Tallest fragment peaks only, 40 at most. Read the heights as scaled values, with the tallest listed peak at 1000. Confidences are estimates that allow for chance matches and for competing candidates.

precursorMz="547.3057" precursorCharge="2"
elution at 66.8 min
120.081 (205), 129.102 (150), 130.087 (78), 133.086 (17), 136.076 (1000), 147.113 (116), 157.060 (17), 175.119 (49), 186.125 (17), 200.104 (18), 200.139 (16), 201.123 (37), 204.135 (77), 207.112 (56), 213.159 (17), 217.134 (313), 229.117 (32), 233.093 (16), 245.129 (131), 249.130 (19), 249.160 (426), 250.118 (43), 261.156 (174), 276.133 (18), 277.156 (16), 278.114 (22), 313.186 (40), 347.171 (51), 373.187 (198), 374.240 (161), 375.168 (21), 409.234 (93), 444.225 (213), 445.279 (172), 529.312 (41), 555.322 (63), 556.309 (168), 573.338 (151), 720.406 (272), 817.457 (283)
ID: YLPFQALGGK - 0.99
Modifications: none | Elemental formula: C53H80N12O13 | Calculated mass: 1092.5968 Da | Precursor error: +0.1 ppm | Share of listed intensity explained: 91% | Cleavages seen: 8 of 9 | Peptide ends: one end was not made by the enzyme | Order not fixed by the main ion series: Y1-L2
Matched peaks:
120.081 (205) [immonium F], 129.102 (150) [y1-H2O], 130.087 (78) [y1-NH3], 133.086 (17) [?], 136.076 (1000) [immonium Y], 147.113 (116) [y1], 157.060 (17) [?], 175.119 (49) [?], 186.125 (17) [y2-H2O], 200.104 (18) [int QA], 200.139 (16) [?], 201.123 (37) [?], 204.135 (77) [y2], 207.112 (56) [?], 213.159 (17) [?], 217.134 (313) [int PF-CO], 229.117 (32) [?], 233.093 (16) [?], 245.129 (131) [int PF], 249.130 (19) [?], 249.160 (426) [a2], 250.118 (43) [?], 261.156 (174) [y3], 276.133 (18) [int FQ], 277.156 (16) [b2], 278.114 (22) [?], 313.186 (40) [int QAL], 347.171 (51) [int FQA], 373.187 (198) [int PFQ], 374.240 (161) [y4], 375.168 (21) [?], 409.234 (93) [y8^2], 444.225 (213) [int PFQA], 445.279 (172) [y5], 529.312 (41) [?], 555.322 (63) [?], 556.309 (168) [y6-NH3], 573.338 (151) [y6], 720.406 (272) [y7], 817.457 (283) [y8]

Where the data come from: The specimen is from Mus musculus. Sample details: material: prostate; treatment: untreated; time: 8 weeks. Proteins were subjected to digestion with trypsin. Spectra were acquired by HCD fragmentation; the instrument was Q Exactive.